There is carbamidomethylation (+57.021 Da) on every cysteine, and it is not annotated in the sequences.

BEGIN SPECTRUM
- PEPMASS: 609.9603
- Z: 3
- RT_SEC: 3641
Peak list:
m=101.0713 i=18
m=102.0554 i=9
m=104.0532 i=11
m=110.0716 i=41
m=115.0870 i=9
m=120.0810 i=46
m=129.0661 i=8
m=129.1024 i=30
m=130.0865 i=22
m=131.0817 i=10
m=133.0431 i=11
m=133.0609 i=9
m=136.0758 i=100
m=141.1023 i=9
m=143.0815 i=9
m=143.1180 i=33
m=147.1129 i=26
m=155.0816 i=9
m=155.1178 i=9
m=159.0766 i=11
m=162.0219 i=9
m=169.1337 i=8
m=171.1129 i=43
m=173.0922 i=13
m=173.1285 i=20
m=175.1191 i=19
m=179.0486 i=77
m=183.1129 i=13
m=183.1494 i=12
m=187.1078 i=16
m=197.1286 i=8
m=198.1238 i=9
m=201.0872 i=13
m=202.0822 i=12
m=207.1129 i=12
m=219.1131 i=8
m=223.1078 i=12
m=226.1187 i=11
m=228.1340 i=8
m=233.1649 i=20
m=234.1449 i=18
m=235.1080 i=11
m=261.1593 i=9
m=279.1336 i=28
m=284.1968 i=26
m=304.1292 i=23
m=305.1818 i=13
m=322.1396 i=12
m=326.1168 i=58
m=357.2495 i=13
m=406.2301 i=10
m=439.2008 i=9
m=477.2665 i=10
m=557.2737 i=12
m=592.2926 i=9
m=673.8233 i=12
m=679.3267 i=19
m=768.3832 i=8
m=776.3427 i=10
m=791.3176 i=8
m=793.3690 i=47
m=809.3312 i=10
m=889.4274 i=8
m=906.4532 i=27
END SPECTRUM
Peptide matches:
1. ASYAAEDTILNSDATASK (confident)
Chemical formula: C76H122N20O32; Theoretical neutral mass: 1826.8534 Da; Intensity explained: 38%; Source protein: Bm10834 (Bm10834, A0A0K0IPP2); Taxon: Brugia malayi; Stretches of unproven order: A1-S2, A4-T8
Peak annotations: 102.0554 [immonium E], 129.1024 [y1-H2O], 130.0865 [y1-NH3], 131.0817 [a2], 136.0758 [immonium Y], 147.1129 [y1], 159.0766 [b2], 234.1449 [y2], 304.1292 [b3-H2O], 305.1818 [y3], 322.1396 [b3], 406.2301 [y4], 477.2665 [y5], 592.2926 [y6], 673.8233 [y13-H2O++], 679.3267 [y7], 776.3427 [y8-NH3], 791.3176 [b8-H2O], 793.3690 [y8], 809.3312 [b8], 889.4274 [y9-NH3], 906.4532 [y9]

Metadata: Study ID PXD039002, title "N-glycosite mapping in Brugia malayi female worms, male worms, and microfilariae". Material from Brugia malayi was analysed. Experimental condition: material: microfilariae; time: microfilariae; treatment: PNGase F deglycosylation in 18O water; extract: total tryptic peptides (no enrichment). The proteins underwent trypsin digestion. The fragmentation method was HCD, and the measurements were made on Q Exactive.